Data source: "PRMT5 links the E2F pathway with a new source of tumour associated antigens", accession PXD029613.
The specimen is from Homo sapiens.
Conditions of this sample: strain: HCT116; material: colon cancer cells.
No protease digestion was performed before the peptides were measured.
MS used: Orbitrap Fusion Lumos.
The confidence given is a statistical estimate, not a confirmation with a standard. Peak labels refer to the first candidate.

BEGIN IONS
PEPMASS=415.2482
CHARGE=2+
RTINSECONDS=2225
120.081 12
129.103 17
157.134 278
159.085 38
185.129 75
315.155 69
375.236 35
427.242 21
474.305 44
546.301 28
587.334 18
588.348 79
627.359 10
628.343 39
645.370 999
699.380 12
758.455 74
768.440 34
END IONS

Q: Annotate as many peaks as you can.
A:
157.134,a2
185.129,b2
375.236,y3
427.242,int GNVR
474.305,y4
588.348,y5
627.359,y6-18
628.343,y6-17
645.370,y6
758.455,y7

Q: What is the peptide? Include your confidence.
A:
1. ALGNVRTV [near certain]